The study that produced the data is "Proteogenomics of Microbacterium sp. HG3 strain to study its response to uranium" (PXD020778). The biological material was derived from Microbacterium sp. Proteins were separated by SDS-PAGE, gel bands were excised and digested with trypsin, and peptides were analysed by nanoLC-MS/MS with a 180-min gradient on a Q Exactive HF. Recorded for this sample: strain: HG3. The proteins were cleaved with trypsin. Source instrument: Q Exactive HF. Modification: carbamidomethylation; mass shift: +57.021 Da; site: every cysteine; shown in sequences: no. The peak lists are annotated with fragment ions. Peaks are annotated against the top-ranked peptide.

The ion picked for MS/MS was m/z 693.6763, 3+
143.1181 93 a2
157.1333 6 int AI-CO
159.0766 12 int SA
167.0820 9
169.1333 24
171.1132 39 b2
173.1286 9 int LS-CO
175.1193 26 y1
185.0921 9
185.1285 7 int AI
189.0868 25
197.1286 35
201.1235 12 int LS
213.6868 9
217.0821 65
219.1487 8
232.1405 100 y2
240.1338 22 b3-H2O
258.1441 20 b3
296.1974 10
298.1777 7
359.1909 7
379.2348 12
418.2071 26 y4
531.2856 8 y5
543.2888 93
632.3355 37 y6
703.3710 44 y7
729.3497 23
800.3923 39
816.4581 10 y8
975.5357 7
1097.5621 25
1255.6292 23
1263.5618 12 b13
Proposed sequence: GLSADGEGRFDSAIATLADGR
Estimated confidence: strong
Could also be: -
Modifications: none
Molecular formula: C86H139N27O33
Mass error: +2.0 ppm
Explained intensity: 53%
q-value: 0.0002
Residues the ladder does not order: G1-L2, A4-A13, A18-D19
Likely co-fragmented peptide: SEIPVVTVGTPSIAADPEAAR, charge 3, m/z 694.04; its peaks: 217.0821 -> b2 | 543.2888 -> y5 | 729.3497 -> y7 | 800.3923 -> y8 | 1097.5621 -> y11 | 1255.6292 -> y13